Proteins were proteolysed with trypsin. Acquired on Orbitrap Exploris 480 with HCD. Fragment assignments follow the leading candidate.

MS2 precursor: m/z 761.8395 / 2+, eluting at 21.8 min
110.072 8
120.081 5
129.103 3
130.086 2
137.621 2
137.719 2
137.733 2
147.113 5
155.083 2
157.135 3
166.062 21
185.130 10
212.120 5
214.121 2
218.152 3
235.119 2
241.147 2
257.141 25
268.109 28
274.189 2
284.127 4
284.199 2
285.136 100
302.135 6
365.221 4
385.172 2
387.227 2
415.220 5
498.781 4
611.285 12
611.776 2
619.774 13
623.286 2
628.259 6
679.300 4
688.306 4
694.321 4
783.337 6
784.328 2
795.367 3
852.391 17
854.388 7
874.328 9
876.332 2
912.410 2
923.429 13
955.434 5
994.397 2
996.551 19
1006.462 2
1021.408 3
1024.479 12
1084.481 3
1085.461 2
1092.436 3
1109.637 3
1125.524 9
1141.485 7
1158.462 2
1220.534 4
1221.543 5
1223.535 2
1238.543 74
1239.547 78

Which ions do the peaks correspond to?
147.113 [y1 +K] | 218.152 [y2 +A] | 365.221 [y3 +F] | 611.285 [y5 +MD] | 783.337 [y7 +GD] | 854.388 [y8 +A] | 955.434 [y9 +T] | 1084.481 [y10 +E] | 1141.485 [y11 +G] | 1238.543 [y12 +P] | 619.774 [y12 2+] | 688.306 [y13 2+ +H] | 285.136 [b2 +FH] | 1158.462 [b11] | 129.103 [y1-H2O] | 130.086 [y1-NH3] | 1220.534 [y12-H2O] | 679.300 [y13-H2O 2+] | 257.141 [a2] | 155.083 [int(PG)] | 235.119 [int(HP)] | 284.127 [int(PGE)] | 302.135 [int(ETA)] | 385.172 [int(PGET)] | 110.072 [imm(H)] | 120.081 [imm(F)] | 1221.543 [y12-H2O isotope] | 1239.547 [y12 isotope]

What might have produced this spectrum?
FHPGETAGDMDFAK, 99%